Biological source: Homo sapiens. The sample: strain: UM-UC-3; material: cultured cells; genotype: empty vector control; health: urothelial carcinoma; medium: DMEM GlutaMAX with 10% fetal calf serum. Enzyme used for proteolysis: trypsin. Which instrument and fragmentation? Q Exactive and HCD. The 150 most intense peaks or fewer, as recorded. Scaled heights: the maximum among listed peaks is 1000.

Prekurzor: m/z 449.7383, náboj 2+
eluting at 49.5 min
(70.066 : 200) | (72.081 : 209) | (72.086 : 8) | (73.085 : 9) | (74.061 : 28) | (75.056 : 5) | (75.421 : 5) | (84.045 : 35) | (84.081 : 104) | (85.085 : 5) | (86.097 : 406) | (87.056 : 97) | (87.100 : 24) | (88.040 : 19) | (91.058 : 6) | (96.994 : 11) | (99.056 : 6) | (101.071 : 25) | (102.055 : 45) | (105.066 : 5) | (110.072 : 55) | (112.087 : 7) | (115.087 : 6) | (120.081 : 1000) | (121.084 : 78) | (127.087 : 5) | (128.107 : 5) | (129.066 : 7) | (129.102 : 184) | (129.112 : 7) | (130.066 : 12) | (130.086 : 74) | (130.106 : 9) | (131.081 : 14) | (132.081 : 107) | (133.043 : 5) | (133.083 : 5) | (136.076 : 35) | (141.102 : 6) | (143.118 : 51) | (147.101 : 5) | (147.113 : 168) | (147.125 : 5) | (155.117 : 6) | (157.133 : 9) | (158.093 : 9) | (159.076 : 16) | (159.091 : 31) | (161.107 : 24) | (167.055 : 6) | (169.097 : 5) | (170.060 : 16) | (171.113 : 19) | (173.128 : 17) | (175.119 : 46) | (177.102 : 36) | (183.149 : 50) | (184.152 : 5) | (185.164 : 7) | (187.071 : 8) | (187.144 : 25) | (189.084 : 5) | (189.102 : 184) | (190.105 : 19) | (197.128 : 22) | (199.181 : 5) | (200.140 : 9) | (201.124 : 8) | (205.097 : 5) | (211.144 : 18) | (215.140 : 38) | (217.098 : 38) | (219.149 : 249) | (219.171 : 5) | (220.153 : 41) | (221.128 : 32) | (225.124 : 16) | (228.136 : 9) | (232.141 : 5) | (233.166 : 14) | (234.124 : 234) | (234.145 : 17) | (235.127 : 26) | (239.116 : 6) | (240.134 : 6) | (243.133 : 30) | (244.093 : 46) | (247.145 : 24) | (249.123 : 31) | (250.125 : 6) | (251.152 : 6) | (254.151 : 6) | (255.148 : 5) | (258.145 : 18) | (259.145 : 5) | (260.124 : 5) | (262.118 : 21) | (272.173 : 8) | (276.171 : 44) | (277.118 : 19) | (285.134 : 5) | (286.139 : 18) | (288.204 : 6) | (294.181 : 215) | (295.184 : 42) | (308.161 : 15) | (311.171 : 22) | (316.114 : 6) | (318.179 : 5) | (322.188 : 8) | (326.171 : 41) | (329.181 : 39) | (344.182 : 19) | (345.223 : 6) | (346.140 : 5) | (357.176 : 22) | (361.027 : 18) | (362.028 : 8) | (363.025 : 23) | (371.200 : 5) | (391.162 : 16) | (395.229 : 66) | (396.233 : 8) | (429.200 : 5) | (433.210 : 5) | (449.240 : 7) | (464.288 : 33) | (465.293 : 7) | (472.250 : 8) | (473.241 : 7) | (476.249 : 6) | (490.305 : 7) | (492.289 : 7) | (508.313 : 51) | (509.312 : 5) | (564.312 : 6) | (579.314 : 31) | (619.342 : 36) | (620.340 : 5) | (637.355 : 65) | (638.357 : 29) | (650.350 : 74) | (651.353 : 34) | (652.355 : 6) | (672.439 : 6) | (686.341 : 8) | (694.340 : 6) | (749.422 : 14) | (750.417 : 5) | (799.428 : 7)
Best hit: (+57.02)-GFELTFK
Certainty: 75%
Other possibilities: something unlisted (prob. 25%)
Neutral mass: 897.462 Da
Annotation: {"74.061": "immonium T", "84.045": "immonium E-H2O", "84.081": "immonium K-NH3", "85.085": "immonium K-NH3 13C", "86.097": "immonium L/I", "87.056": "a1", "87.100": "immonium L/I 13C", "102.055": "immonium E", "120.081": "immonium F", "121.084": "immonium F 13C", "129.102": "y1-H2O", "130.086": "y1-NH3", "147.113": "y1", "187.144": "internal LT-CO", "197.128": "internal LT-H2O", "215.140": "internal LT", "221.128": "internal TF-CO", "225.124": "internal EL-H2O", "234.124": "a2", "235.127": "a2 13C", "243.133": "internal EL", "249.123": "internal TF", "250.125": "internal TF 13C", "262.118": "b2", "276.171": "y2-H2O", "277.118": "internal FE", "294.181": "y2", "295.184": "y2 13C", "326.171": "internal ELT-H2O", "344.182": "internal ELT", "391.162": "b3", "395.229": "y3", "396.233": "y3 13C", "490.305": "y4-H2O", "508.313": "y4", "619.342": "y5-H2O", "620.340": "y5-H2O 13C", "637.355": "y5", "638.357": "y5 13C"}